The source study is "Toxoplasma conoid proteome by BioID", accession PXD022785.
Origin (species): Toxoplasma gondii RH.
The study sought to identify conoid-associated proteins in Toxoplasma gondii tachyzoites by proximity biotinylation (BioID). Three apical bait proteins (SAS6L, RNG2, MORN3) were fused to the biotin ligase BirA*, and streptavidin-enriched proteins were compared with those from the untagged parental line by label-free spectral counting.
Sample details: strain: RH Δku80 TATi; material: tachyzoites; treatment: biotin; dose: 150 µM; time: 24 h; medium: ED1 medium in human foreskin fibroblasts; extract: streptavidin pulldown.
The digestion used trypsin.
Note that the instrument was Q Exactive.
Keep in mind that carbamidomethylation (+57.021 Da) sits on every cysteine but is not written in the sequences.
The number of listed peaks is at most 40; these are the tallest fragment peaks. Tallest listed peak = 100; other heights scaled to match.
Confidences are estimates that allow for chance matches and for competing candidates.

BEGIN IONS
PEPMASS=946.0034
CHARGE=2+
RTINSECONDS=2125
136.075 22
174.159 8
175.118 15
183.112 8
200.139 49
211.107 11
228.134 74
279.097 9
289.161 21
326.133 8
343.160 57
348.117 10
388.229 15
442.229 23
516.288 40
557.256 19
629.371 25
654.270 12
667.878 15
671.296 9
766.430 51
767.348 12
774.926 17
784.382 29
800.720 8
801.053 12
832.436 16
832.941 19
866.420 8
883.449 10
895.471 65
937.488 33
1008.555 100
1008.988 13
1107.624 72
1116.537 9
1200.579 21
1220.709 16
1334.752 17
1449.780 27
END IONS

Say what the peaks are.
175.12 -> y1+; 200.14 -> a2+; 211.11 -> b2-NH3+; 228.13 -> b2+; 289.16 -> y2+; 326.13 -> b3-NH3+; 343.16 -> b3+; 388.23 -> y3+; 442.23 -> b4+; 516.29 -> y4+; 557.26 -> b5+; 629.37 -> y5+; 654.27 -> b6-NH3+; 667.88 -> y11++; 671.30 -> b6+; 766.43 -> y6+; 767.35 -> b7-NH3+; 774.93 -> y13++; 784.38 -> b7+; 832.44 -> y14++; 832.94 -> y14++ M+1; 866.42 -> b8-NH3+; 883.45 -> b8+; 895.47 -> y7+; 937.49 -> p-NH3++; 1008.56 -> y8+; 1107.62 -> y9+; 1220.71 -> y10+; 1334.75 -> y11+; 1449.78 -> y12+

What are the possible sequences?
NLDVDNLVIEHIQVNR
Match confidence: secure

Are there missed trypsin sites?
No, none.

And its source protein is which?
60S ribosomal protein L17, putative (BN1205_105210, B9Q363), residues 112 to 127.